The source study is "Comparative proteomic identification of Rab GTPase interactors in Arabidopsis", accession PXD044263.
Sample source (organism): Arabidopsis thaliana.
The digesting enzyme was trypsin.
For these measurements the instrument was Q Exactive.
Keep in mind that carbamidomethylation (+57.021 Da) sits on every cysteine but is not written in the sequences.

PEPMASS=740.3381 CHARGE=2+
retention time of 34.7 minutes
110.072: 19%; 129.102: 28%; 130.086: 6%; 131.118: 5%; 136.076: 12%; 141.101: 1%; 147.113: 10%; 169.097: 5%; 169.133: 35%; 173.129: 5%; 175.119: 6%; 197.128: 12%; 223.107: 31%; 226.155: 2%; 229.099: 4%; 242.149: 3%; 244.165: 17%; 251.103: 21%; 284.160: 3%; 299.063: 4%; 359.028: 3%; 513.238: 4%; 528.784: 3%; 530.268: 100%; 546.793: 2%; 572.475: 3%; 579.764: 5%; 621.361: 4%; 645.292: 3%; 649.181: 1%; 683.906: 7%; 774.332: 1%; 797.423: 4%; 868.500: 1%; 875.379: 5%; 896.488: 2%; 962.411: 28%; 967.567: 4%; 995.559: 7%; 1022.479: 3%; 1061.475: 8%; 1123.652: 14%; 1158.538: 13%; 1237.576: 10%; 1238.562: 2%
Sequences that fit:
#1 SYAPVSTEDPGNSR, probability 0.99
Elemental formula: C61H94N18O25; Calculated monoisotopic mass: 1478.6638 Da; Error: -1.4 ppm; Backbone bonds with an ion: 9 of 13; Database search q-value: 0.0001; Precursor neutral mass: 1478.662 Da
Matched peaks: 136.076 imm. Y, 141.101 AP-CO internal, 169.097 AP internal, 169.133 PV-CO internal, 175.119 y1, 197.128 PV internal, 223.107 a2, 251.103 b2, 284.160 PVS internal, 513.238 y5-NH3, 530.268 y5, 579.764 y11²⁺, 645.292 y6, 774.332 y7, 875.379 y8, 962.411 y9, 1061.475 y10, 1158.538 y11